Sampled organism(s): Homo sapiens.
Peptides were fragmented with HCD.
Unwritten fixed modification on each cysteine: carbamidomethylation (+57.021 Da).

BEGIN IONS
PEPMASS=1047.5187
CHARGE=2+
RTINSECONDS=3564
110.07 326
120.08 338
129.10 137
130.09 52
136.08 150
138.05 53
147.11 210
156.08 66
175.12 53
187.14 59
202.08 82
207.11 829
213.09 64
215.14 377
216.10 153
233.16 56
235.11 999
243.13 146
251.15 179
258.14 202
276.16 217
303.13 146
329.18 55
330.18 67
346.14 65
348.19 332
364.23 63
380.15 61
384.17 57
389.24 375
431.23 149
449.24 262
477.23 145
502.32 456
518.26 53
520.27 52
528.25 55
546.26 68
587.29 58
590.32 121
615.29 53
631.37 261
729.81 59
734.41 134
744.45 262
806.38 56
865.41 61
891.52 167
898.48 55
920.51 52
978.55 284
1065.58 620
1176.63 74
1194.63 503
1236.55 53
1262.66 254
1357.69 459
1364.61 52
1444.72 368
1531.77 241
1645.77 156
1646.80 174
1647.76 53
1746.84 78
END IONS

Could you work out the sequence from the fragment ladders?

Precursor at m/z 1047.5187 and 2+, hence neutral mass 2093.023 Da.

y series, reading in from the C-terminus, initial value water plus a proton (19.018):
y1 147.11: +128.09 = K
y2 276.16: +129.05 = E
y3 389.24: +113.08 = L/I
y4 502.32: +113.08 = L/I
y5 631.37: +129.05 = E
y6 744.45: +113.08 = L/I
y7 891.52: +147.07 = F
y8 978.55: +87.03 = S
y9 1065.58: +87.03 = S
y10 1194.63: +129.05 = E
y11 1357.69: +163.06 = Y
y12 1444.72: +87.03 = S
y13 1531.77: +87.05 = S
y? 1746.84: +215.07 = an unassigned stretch
The last y ion falls 347.19 short of MH+, which corresponds to an unassigned stretch

From the N-terminus, the b series, with one proton (1.007) as its origin:
b2 235.11: +234.10 = a gap that could be A + Y, or F + S, or H + P
b3 348.19: +113.08 = L/I
b4 449.24: +101.05 = T

From b 449.24, y 1531.77 and the neutral mass: 114.03 = N

Combined: [gap 234.10]LTNSSYESSFLELLEK. These steps give only the mass of each gap. Read L as L or I.

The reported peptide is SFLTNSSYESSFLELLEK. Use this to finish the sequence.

SF weighs 234.100, for the gap of 234.10.
Its calculated mass is 2093.020 Da, and the precursor gives 2093.023.

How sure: near certain, 99%
Ion assignments: 120.08 = Imm-F | 129.10 = y1-H2O | 130.09 = y1-NH3 | 136.08 = Imm-Y | 147.11 = y1 | 187.14 = internal LT-CO | 202.08 = internal NS | 207.11 = a2 | 215.14 = internal LT | 216.10 = internal TN | 235.11 = b2 | 243.13 = internal LE | 258.14 = y2-H2O | 276.16 = y2 | 303.13 = internal TNS | 329.18 = internal LTN | 330.18 = b3-H2O | 348.19 = b3 | 380.15 = internal SYE | 389.24 = y3 | 431.23 = b4-H2O | 449.24 = b4 | 477.23 = internal SFLE | 502.32 = y4 | 546.26 = b5-NH3 | 631.37 = y5 | 744.45 = y6 | 865.41 = y15-NH3++ | 891.52 = y7 | 978.55 = y8 | 1065.58 = y9 | 1194.63 = y10 | 1357.69 = y11 | 1444.72 = y12 | 1531.77 = y13 | 1746.84 = y15